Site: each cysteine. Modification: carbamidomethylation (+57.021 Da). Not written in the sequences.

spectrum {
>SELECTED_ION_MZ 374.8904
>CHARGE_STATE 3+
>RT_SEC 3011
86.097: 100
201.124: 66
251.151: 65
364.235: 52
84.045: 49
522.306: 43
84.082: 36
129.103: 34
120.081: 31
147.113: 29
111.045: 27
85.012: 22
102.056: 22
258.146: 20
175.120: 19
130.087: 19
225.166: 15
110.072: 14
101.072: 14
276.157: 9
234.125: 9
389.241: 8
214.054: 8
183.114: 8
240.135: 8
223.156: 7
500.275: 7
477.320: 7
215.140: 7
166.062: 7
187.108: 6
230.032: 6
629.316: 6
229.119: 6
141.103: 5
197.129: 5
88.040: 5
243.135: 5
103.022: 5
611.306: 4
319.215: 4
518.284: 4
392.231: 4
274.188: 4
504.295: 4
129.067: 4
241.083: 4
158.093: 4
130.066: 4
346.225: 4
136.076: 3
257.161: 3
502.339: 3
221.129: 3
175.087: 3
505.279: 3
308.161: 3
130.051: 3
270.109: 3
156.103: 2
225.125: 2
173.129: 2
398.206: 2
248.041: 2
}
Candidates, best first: {"LHILQELEK": "99%"}
Elemental formula: C51H87N13O15; Error: +4.4 ppm; Intensity explained: 58%; Bonds covered: 7 of 8; Organism: Kuenenia stuttgartiensis; Residues the ladder does not order: L1-H2
Ions assigned: immonium E-H2O 84.045, immonium K-NH3 84.082, immonium L/I 86.097, immonium Q 101.072, immonium E 102.056, immonium H 110.072, y_1-H2O 129.103, y_1-NH3 130.087, y_1 147.113, internal-EL-CO 215.140, a_2 223.156, internal-EL-H2O 225.125, internal-EL 243.135, b_2 251.151, y_2-H2O 258.146, y_2 276.157, b_3-H2O 346.225, b_3 364.235, y_3 389.241, b_4 477.320, y_4-H2O 500.275, y_4 518.284, y_5-NH3 629.316

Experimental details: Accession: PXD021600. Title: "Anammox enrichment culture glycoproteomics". The study covers Candidatus Kuenenia stuttgartensis and Candidatus Brocadia sapporoensis. Conditions of this sample: material: enrichment culture biomass. The digestion used trypsin. Setup: Q Exactive, HCD.